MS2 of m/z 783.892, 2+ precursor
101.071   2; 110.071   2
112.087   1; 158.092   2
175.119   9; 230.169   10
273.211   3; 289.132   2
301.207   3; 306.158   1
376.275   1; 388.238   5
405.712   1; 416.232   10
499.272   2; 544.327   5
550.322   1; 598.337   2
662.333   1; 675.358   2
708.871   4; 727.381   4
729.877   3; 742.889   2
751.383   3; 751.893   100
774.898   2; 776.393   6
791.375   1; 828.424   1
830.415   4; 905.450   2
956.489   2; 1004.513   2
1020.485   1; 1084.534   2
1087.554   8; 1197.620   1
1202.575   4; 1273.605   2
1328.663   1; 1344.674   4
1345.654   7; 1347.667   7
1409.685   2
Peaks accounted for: 175.119 -> y1 +R, 306.158 -> y2 +M, 675.358 -> y5 +QQL, 776.393 -> y6 +T, 905.450 -> y7 +E, 1004.513 -> y8 +V, 301.207 -> b1 +[+229.1629]-A, 416.232 -> b2 +D, 662.333 -> b4 +M[+15.9949]V, 791.375 -> b5 +E, 1020.485 -> b7 +TQ, 158.092 -> y1-NH3, 289.132 -> y2-NH3, 1087.554 -> y9-CH4SO, 1202.575 -> y10-CH4SO, 499.272 -> b3-CH4SO, 598.337 -> b4-CH4SO, 727.381 -> b5-CH4SO, 828.424 -> b6-CH4SO, 956.489 -> b7-CH4SO, 1197.620 -> b9-CH4SO, 1328.663 -> b10-CH4SO, 273.211 -> a1, 388.238 -> a2, 751.893 -> p-CH4SO++, 774.898 -> p-H2O++, 101.071 -> immonium Q, 112.087 -> immonium R-NH3, 230.169 -> tag ion
Best hit: [+229.1629]-ADM[+15.9949]VETQQLMR
Reliability: 0.99
PTMs: a TMT 6/10/11-plex tag on the N-terminus and oxidation on M3
Share of listed intensity explained: 80%
Cleavages seen: 9 of 10
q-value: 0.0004
Protein's organism: Gallus gallus
Measured neutral mass: 1565.769 Da

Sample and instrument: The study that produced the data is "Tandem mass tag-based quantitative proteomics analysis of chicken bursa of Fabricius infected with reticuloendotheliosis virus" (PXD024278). The biological source of the sample is Gallus gallus. Sample conditions: strain: specific-pathogen-free chicken; material: bursa of Fabricius; fraction: 5. The protein sample was treated with trypsin for digestion. Spectra were acquired by HCD fragmentation; the instrument was Q Exactive Plus.